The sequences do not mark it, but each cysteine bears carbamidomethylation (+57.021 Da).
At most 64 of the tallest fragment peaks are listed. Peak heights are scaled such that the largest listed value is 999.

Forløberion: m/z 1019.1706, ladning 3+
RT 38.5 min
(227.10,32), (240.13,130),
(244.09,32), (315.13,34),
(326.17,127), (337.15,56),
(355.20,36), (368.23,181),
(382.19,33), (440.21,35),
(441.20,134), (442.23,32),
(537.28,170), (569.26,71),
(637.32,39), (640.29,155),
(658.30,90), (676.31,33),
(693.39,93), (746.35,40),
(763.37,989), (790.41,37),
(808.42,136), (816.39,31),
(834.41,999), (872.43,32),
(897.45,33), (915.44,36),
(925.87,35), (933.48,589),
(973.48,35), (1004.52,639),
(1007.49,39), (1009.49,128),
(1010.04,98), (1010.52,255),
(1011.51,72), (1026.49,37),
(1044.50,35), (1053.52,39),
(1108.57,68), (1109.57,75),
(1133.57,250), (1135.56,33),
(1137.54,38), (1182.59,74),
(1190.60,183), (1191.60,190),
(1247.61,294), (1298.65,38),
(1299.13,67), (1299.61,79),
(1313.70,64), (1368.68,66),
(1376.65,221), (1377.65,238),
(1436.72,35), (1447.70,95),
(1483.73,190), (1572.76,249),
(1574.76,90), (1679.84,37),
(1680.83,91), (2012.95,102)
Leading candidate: ALSTSSEPAAKPEVDPVENEAVAPEFTNR (high, 99%)
Modifications: none
Molecular formula: C131H207N35O49
Calculated mass: 3054.4782 Da
Mass error: +3.9 ppm
Matched intensity: 74%
Bonds covered: 12 of 28
Protein's organism: Homo sapiens
Neutral mass: 3054.490 Da
Order not shown by the fragments: A1-E7, P8-A10, P12-D15, P16-V17, P24-E25, F26-R29
Peaks accounted for:
537.28 y4
763.37 y6
382.19 y6²⁺
834.41 y7
933.48 y8
1004.52 y9
1133.57 y10
1247.61 y11
1376.65 y12
1572.76 y14
2012.95 y18
1190.60 y22²⁺
676.31 b7
915.44 b10
1483.73 b15
1679.84 b17
1026.49 b20²⁺
746.35 y6-NH3
816.39 y7-H2O
355.20 b4-H2O
442.23 b5-H2O
658.30 b7-H2O
227.10 internal-EP
240.13 internal-PAA
244.09 internal-EN
315.13 internal-NEA
326.17 internal-PEV
368.23 internal-PAAK
440.21 internal-PVEN
441.20 internal-PEVD
637.32 internal-PEVDPV
640.29 internal-PVENEA
1377.65 y12 isotope

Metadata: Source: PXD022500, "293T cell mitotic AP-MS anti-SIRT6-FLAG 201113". The sample analysed here came from Homo sapiens. The sample: strain: HEK293T; material: cells; treatment: paclitaxel (mitotic arrest); time: mitosis; medium: DMEM with 10% fetal bovine serum; extract: anti-FLAG immunoprecipitation, in-gel digest. The peptides result from digestion with trypsin. Fragmentation by HCD; spectra measured on Q Exactive HF.